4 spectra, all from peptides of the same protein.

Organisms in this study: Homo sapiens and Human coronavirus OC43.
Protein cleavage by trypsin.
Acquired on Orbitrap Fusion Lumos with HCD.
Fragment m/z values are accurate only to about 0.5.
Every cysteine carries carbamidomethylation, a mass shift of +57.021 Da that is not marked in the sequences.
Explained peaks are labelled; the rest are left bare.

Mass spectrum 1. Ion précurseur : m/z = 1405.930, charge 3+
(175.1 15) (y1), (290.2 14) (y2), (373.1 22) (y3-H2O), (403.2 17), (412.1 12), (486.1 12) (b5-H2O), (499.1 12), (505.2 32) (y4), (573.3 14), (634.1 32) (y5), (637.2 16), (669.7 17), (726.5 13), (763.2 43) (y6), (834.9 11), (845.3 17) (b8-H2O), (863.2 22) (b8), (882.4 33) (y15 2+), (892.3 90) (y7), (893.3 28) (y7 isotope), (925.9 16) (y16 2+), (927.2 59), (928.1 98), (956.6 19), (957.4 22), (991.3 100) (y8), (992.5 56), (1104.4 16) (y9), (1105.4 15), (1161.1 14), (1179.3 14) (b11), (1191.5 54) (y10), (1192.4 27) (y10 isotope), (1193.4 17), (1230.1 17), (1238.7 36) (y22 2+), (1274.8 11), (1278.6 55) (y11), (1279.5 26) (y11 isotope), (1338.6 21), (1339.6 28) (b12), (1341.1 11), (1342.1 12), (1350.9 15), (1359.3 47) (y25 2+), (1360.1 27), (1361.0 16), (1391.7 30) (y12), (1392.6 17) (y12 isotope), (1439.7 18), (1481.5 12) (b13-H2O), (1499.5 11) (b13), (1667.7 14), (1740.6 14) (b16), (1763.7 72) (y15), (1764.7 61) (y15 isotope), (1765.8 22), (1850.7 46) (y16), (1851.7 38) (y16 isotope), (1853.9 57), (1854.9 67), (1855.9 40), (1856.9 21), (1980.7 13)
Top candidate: LSSSEETESTQCCPGSPVAQTESPCDLSSIVEEENTDR [almost certain]

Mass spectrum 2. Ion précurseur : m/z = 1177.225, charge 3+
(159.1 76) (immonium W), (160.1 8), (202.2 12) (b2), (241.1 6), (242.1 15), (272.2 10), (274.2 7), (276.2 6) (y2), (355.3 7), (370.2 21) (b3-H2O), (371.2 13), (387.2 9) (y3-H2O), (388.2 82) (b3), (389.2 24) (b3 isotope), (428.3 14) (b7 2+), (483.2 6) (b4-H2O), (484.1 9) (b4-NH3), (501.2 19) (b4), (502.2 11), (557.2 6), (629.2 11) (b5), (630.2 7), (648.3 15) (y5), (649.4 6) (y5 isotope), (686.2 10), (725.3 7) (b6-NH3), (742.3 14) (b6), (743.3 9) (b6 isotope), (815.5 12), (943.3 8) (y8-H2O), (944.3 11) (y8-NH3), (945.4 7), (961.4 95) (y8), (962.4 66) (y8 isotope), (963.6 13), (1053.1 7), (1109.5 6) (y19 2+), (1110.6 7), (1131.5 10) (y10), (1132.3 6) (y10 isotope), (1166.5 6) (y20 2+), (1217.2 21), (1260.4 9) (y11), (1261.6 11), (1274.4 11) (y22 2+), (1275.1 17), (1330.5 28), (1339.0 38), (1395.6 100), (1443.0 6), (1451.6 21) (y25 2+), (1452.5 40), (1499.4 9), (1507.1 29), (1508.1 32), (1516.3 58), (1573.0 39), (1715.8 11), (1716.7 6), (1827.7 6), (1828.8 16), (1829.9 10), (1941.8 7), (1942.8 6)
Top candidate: NSWIQIIQDTINTLNRDEDEGIPSENEEEK [almost certain]

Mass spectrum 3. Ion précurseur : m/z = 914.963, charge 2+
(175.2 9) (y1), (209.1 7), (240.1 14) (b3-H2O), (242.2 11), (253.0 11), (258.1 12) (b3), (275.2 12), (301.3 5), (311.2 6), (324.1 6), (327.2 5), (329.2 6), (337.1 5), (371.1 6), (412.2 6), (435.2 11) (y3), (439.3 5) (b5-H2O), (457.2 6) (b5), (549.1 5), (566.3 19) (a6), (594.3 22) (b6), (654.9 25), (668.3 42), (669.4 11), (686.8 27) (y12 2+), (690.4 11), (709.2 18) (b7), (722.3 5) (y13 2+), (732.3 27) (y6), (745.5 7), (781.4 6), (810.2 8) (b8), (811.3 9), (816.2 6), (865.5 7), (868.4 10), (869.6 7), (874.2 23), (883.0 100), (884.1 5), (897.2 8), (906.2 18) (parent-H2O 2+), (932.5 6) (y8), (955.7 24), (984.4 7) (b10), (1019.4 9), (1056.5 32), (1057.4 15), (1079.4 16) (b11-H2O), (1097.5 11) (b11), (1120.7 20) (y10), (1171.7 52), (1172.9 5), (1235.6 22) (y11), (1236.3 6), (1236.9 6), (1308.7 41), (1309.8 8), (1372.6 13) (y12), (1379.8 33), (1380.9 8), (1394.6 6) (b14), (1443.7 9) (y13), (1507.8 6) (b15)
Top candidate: GSLQAHDTSSLPTVIM(+15.99)R [almost certain]

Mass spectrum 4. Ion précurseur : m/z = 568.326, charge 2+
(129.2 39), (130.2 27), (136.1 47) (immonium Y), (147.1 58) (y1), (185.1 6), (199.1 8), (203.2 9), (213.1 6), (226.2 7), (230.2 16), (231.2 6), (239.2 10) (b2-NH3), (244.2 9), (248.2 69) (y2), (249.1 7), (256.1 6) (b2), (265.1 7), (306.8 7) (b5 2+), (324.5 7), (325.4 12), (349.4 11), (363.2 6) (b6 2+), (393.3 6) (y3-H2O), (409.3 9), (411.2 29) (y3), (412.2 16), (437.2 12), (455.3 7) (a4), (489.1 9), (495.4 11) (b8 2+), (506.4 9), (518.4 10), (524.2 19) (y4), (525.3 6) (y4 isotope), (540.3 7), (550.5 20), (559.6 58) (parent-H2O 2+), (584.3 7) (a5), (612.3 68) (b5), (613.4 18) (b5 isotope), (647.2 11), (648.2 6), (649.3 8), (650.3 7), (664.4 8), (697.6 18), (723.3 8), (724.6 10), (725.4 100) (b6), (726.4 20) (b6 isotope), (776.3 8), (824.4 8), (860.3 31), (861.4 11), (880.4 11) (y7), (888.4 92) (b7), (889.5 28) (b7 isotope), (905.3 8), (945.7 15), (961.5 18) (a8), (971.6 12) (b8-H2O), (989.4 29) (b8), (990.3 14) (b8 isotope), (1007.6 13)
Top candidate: VRLNEIYTK [almost certain]

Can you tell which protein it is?
A-kinase anchor protein 13 (AKAP13, Q12802, Homo sapiens).